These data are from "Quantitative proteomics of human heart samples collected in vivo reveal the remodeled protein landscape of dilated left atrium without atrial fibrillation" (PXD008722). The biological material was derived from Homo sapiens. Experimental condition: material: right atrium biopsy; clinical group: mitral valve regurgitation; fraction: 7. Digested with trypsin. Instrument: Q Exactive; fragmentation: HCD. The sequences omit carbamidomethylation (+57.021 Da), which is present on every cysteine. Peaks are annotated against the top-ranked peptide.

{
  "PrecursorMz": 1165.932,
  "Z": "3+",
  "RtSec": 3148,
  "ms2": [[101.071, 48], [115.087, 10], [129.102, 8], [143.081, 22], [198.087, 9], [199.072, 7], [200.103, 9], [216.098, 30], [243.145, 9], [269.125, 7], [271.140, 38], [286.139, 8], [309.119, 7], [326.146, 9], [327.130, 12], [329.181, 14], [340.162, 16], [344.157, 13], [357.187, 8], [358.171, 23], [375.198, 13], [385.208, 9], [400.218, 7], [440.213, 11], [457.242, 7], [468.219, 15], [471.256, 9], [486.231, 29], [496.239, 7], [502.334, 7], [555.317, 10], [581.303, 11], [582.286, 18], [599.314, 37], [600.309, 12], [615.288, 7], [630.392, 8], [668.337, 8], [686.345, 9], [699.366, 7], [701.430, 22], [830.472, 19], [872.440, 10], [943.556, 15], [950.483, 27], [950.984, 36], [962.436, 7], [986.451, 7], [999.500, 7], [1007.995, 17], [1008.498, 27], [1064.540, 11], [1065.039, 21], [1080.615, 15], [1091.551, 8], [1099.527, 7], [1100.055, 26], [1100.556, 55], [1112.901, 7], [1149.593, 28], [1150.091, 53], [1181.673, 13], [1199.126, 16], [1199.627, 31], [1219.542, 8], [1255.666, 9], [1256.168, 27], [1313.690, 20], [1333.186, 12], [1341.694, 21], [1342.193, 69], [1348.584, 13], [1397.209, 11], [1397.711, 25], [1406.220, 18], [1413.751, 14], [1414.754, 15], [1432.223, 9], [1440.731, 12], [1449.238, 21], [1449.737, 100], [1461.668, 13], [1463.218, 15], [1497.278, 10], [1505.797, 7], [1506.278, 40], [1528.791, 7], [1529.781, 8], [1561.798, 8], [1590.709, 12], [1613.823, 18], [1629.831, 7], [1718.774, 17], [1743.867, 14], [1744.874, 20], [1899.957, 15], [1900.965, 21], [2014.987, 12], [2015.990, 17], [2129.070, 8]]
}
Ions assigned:
m/z 502.334: y4
m/z 630.392: y5 +Q
m/z 701.430: y6 +A
m/z 830.472: y7 +E
m/z 943.556: y8 +L
m/z 1080.615: y9 +H
m/z 1181.673: y10 +T
m/z 1413.751: y12 +TM
m/z 1629.831: y14 +TD
m/z 1743.867: y15 +N
m/z 872.440: y15++
m/z 1899.957: y17 +GV
m/z 950.483: y17++
m/z 2014.987: y18 +D
m/z 1007.995: y18++
m/z 1064.540: y19++ +I
m/z 1100.055: y20++ +A
m/z 1149.593: y21++ +V
m/z 1199.126: y22++ +V
m/z 1255.666: y23++ +L
m/z 1341.694: y25++ +GD
m/z 1449.238: y27++ +SQ
m/z 143.081: b2 +AA
m/z 271.140: b3 +Q
m/z 358.171: b4 +S
m/z 486.231: b5 +Q
m/z 599.314: b6 +L
m/z 686.345: b7 +S
m/z 986.451: b10 +QGD
m/z 1099.527: b11 +L
m/z 129.102: y1-H2O
m/z 1091.551: y20-NH3++
m/z 1333.186: y25-NH3++
m/z 1397.209: y26-NH3++
m/z 1440.731: y27-NH3++
m/z 1497.278: y28-NH3++
m/z 340.162: b4-H2O
m/z 468.219: b5-H2O
m/z 581.303: b6-H2O
m/z 582.286: b6-NH3
m/z 668.337: b7-H2O
m/z 115.087: a2
m/z 243.145: a3
m/z 286.139: GDL internal
m/z 326.146: QSQ-H2O internal
m/z 329.181: SQL internal
m/z 344.157: QSQ internal
m/z 385.208: GDLV internal
m/z 457.242: QSQL internal
m/z 101.071: imm Q
m/z 950.984: y17++ M+1
m/z 1008.498: y18++ M+1
m/z 1065.039: y19++ M+1
m/z 1100.556: y20++ M+1
m/z 1150.091: y21++ M+1
m/z 1199.627: y22++ M+1
m/z 1256.168: y23++ M+1
m/z 1397.711: y26-NH3++ M+1
m/z 1414.754: y12 M+1
m/z 1744.874: y15 M+1
m/z 1900.965: y17 M+1
m/z 2015.990: y18 M+1
Peptide call: AAQSQLSQGDLVVAIDGVNTDTMTHLEAQNKIK
Conf.: secure
Other possibilities: none found
Modifications: none; Molecular formula: C147H247N43O53S; Intensity explained: 66%; Bond coverage: 24 of 32; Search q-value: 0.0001; Protein match: LIM domain-binding protein 3 (LDB3, O75112); Position in protein: 38-70; Measured neutral mass: 3494.774 Da; Residues the ladder does not order: G9-D10, G17-V18, T20-D21, T22-M23, N30-K33